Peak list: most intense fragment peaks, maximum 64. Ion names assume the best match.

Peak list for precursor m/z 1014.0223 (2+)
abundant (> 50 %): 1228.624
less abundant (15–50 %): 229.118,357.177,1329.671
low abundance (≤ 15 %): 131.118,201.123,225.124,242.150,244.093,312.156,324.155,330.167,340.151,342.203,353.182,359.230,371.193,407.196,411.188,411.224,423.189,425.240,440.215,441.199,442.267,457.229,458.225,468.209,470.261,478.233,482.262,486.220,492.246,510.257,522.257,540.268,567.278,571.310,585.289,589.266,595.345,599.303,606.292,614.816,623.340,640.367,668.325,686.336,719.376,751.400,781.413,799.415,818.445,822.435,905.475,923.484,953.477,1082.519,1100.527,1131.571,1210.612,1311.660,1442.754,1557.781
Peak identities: 407.196 y3 +MEK, 478.233 y4 +A, 606.292 y5 +Q, 719.376 y6 +L, 818.445 y7 +V, 905.475 y8 +S, 1131.571 y10 +PE, 1228.624 y11 +P, 614.816 y11^2, 1329.671 y12 +T, 1442.754 y13 +I, 1557.781 y14 +D, 229.118 b2 +VE, 342.203 b3 +L, 470.261 b4 +Q, 585.289 b5 +D, 799.415 b7 +IT, 589.266 y5-17, 1210.612 y11-18, 1311.660 y12-18, 567.278 b5-18, 781.413 b7-18, 201.123 a2, 442.267 a4, 242.150 int. LQ, 244.093 int. QD, 312.156 int. DIT-18, 324.155 int. PPE, 330.167 int. DIT, 353.182 int. ELQ-18, 357.177 int. LQD, 371.193 int. ELQ, 411.188 int. PPES, 458.225 int. QDIT, 486.220 int. ELQD, 510.257 int. PPESV, 623.340 int. PPESVL
ID: VELQDITPPESVLQAMEK, probability 0.99
Mods: none | Theoretical neutral mass: 2026.0293 Da | Precursor error: +0.4 ppm | Explained intensity: 78% | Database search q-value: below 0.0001 | Measured neutral mass: 2026.030 Da | Order not shown by the fragments: V1-E2, P9-E10, M16-K18

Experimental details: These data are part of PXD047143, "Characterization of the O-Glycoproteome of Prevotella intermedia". The sample originates from Prevotella intermedia ATCC 25611 = DSM 20706. Proteins were proteolysed with trypsin. Run on Orbitrap Fusion Lumos.